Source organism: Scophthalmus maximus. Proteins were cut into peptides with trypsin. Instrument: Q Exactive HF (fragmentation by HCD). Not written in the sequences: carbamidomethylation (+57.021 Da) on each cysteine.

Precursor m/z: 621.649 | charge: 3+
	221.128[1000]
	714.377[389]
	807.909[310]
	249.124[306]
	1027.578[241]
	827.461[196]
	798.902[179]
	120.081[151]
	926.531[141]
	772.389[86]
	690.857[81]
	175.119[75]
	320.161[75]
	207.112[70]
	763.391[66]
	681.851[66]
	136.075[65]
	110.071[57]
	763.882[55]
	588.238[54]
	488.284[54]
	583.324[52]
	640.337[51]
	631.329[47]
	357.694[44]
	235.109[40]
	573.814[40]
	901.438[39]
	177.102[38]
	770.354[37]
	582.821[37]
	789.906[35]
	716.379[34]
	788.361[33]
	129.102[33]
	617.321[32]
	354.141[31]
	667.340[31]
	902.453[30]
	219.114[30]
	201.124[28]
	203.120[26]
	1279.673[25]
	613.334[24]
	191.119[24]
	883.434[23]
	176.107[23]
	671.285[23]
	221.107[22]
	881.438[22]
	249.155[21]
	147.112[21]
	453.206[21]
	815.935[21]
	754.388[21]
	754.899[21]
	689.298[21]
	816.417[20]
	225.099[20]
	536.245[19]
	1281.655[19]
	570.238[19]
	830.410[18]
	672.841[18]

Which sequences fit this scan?
TFAYTN[+0.9840]HTVLPEALER
Estimated confidence: 98%

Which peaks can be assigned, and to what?
175.119 [y1+], 488.284 [y4+], 617.321 [y5+], 714.377 [y6+], 357.694 [y6++], 827.461 [y7+], 926.531 [y8+], 1027.578 [y9+], 582.821 [y10++], 1279.673 [y11+], 640.337 [y11++], 690.857 [y12++], 772.389 [y13++], 807.909 [y14++], 881.438 [y15++], 249.124 [b2+], 320.161 [b3+], 573.814 [y10-H2O++], 631.329 [y11-H2O++], 681.851 [y12-H2O++], 763.391 [y13-H2O++], 763.882 [y13-NH3++], 798.902 [y14-H2O++], 221.128 [a2+], 191.119 [int. FA-CO], 201.124 [int. TV], 207.112 [int. AY-CO], 219.114 [int. FA], 235.109 [int. AY], 354.141 [int. TN[+0.9840]H], 453.206 [int. N[+0.9840]HTV], 110.071 [immonium H], 120.081 [immonium F], 136.075 [immonium Y], 583.324 [y10++ M+1]

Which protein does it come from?
Alpha-1,4 glucan phosphorylase (PYGL, A0A8D3ALH5), residues 385 to 400; the same sequence is also encoded elsewhere (other genes: 1).

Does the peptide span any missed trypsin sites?
No missed cleavages.

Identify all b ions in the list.
b2 and b3.

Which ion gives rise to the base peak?
Ion: a2+. m/z: 221.128. Corresponds to the first 2 residues (TF), charge 1+, minus CO.